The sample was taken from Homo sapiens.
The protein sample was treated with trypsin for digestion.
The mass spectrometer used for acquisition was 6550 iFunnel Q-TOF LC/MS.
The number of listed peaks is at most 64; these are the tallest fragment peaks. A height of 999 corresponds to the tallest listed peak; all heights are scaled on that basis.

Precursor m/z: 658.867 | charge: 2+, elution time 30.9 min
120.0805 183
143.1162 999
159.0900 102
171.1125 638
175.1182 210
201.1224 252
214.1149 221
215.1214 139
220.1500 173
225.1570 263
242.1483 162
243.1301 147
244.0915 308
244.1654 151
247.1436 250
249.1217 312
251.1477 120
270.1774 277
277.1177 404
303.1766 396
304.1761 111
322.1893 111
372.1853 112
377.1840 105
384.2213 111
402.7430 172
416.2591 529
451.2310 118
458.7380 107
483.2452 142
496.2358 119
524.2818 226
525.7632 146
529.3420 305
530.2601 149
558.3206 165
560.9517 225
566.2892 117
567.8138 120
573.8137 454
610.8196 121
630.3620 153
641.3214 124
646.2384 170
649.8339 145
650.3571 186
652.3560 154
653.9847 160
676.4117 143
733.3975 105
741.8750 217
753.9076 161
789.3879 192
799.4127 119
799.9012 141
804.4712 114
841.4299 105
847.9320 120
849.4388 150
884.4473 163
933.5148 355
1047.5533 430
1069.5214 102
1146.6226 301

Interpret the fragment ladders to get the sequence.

Precursor m/z = 658.867, charge = 2+, neutral mass = 1315.719 Da.

y series from the C-terminal end, starting value H2O + H+ (19.018):
y1 175.1182: +156.1004 = R
y2 303.1766: +128.0584 = Q
y3 416.2591: +113.0825 = L/I
y4 529.3420: +113.0829 = L/I
y5 676.4117: +147.0697 = F
y6 804.4712: +128.0595 = Q
y7 933.5148: +129.0436 = E
y8 1047.5533: +114.0385 = N
y9 1146.6226: +99.0693 = V
Last y ion to MH+: 170.10 = perhaps A + V, or G + L/I (order unknown)

b ions, from the N-terminus, starting at a proton (1.007):
b2 171.1125: +170.1052 = perhaps A + V, or G + L/I (order unknown)
b3 270.1774: +99.0649 = V
b4 384.2213: +114.0439 = N
b6 641.3214: +257.1001 = perhaps A + W, or C(+57.02) + P, or E + Q (order unknown)

So far the sequence reads [170.1052 Da]VNEQFLLQR, with masses in place of the unread parts. L = Leu or Ile.

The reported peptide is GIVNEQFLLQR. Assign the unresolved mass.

170.1052 = GI (calculated 170.106)
Calculated mass 1315.725 Da; observed 1315.719 Da.

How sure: 99%
Ions assigned:
| m/z | ion |
|---|---|
| 143.1162 | a2 |
| 171.1125 | b2 |
| 416.2591 | y3 |
| 573.8137 | y9++ |
| 1047.5533 | y8 |
| 303.1766 | y2 |
| 933.5148 | y7 |
| 244.0915 | internal-NE |
| 529.3420 | y4 |
| 1146.6226 | y9 |
| 270.1774 | b3 |
| 524.2818 | y8++ |
| 175.1182 | y1 |
| 650.3571 | parent-NH3++ |
| 120.0805 | imm. F |
| 402.7430 | y6++ |
| 884.4473 | b8-NH3 |
| 242.1483 | internal-LQ |
| 630.3620 | y10++ |
| 676.4117 | y5 |
| 641.3214 | b6 |
| 496.2358 | b5-NH3 |
| 804.4712 | y6 |
| 384.2213 | b4 |